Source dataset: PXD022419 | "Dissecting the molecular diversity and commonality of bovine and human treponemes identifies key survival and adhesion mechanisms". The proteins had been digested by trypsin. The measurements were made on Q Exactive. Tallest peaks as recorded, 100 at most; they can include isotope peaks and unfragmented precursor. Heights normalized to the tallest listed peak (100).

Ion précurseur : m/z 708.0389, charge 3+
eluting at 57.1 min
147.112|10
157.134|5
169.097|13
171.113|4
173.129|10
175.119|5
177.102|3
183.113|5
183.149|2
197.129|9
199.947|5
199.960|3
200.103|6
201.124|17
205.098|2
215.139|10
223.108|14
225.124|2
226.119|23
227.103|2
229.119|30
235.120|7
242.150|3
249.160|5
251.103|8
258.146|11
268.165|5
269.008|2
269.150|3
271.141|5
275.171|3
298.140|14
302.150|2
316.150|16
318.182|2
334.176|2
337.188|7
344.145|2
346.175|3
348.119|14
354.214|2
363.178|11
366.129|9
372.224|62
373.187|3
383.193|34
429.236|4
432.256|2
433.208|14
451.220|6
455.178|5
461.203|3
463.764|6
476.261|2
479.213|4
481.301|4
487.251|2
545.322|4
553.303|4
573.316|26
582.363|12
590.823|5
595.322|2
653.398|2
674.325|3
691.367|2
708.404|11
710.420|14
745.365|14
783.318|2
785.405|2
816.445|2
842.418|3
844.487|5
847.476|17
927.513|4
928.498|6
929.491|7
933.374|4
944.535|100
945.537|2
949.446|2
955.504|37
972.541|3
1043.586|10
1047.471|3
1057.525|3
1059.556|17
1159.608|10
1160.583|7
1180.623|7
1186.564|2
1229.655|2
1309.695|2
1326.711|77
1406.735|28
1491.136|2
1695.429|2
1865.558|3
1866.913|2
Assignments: 147.112: y1, 169.097: int. PA, 171.113: int. LG, 177.102: int. GF-CO, 201.124: a2, 205.098: int. GF, 223.108: int. SY-CO, 226.119: int. PQ, 229.119: b2, 235.120: int. PH, 251.103: int. SY, 258.146: y2-NH3, 268.165: int. PAV, 275.171: y2, 298.140: b3-H2O, 302.150: int. GFP, 316.150: b3, 318.182: int. LGF, 334.176: int. YLG, 348.119: int. DSY-H2O, 354.214: y3-H2O, 363.178: int. PHGA, 366.129: int. DSY, 372.224: y3, 373.187: int. GFPA, 383.193: int. PAVD, 451.220: a4, 461.203: b4-H2O, 479.213: b4, 573.316: int. PHGAPI, 582.363: y5, 653.398: y6, 710.420: y7, 847.476: y8, 927.513: y9-NH3, 944.535: y9, 945.537: y9 iso1, 1059.556: y10, 1229.655: y12, 1309.695: y13-NH3, 1326.711: y13
Plausible peptides:
#1 IDSYLGFPAVDPHGAPIPQK (99%)
Matched intensity: 65%
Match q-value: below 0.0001
Measured neutral mass: 2121.095 Da